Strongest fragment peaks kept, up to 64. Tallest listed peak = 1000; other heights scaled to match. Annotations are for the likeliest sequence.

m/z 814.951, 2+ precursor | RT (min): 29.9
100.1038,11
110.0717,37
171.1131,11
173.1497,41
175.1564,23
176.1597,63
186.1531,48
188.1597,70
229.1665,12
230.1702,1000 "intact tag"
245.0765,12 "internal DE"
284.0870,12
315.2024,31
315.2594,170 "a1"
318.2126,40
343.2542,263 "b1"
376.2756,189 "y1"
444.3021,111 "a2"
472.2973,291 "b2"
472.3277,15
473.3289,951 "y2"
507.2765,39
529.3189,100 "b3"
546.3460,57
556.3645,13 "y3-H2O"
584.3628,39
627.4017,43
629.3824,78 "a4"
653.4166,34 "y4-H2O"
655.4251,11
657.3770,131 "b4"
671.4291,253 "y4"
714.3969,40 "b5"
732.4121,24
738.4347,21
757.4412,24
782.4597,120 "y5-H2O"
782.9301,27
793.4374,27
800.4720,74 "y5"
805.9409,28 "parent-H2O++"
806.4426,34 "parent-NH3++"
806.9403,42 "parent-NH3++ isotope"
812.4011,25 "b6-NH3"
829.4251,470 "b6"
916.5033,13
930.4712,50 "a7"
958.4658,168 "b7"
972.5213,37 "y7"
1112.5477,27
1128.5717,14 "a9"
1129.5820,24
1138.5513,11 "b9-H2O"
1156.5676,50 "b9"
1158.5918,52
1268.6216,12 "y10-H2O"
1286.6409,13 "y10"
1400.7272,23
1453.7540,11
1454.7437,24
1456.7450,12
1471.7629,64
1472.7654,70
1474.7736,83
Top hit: (tmt)-LEGQGDEPTPK(tmt)
Assignment confidence: 99%
Not ruled out: nothing close
Modified residues: a TMT 6/10/11-plex tag on the N-terminus and a TMT 6/10/11-plex tag on K11
Formula: C65[13C]8H119N15[15N]2O24
Calculated mass: 1627.8823 Da
Intensity explained: 81%
Protein: Protein SGT1 homolog (Sugt1, Q9CX34)
Organism: Mus musculus
Residues whose order the peaks leave open: P8-T9

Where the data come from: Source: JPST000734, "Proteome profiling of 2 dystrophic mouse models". The specimen is from Mus musculus. For digestion, trypsin was used. These are HCD spectra acquired on Q Exactive.